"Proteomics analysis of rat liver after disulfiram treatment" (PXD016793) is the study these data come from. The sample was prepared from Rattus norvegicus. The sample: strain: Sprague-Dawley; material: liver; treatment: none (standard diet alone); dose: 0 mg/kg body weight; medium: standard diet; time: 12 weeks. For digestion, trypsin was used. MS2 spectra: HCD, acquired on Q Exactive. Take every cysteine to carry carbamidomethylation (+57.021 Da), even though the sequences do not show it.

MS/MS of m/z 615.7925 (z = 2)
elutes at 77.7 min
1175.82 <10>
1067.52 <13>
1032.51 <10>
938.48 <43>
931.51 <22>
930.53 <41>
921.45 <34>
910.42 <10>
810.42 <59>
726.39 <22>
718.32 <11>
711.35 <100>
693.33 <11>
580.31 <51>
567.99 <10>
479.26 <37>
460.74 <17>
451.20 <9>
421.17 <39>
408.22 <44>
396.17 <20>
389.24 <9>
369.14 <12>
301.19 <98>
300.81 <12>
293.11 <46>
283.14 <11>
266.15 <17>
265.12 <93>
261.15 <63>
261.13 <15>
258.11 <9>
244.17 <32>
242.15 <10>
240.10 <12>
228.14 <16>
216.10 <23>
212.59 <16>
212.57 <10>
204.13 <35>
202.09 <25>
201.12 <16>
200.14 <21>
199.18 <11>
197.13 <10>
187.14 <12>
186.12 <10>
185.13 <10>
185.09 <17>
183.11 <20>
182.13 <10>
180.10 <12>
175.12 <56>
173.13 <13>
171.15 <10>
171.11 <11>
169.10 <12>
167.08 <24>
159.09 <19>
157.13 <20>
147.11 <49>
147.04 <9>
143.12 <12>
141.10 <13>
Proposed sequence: YEQVMTAFGGK, high
Modified residues: none; Elemental formula: C55H83N13O17S; Intensity explained: 51%; Backbone bonds with an ion: 10 of 10
Matched peaks: 711.35 = y(7), 265.12 = a(2), 261.15 = y(3), 810.42 = y(8), 580.31 = y(6), 147.11 = y(1), 293.11 = b(2), 408.22 = y(4), 938.48 = y(9), 421.17 = b(3), 479.26 = y(5), 204.13 = y(2), 921.45 = y(9)-NH3, 200.14 = int QV-CO, 460.74 = y(9)-H2O^2+, 228.14 = int QV, 1067.52 = y(10), 240.10 = int EQ-H2O, 186.12 = y(2)-H2O, 258.11 = int EQ, 451.20 = int MTAF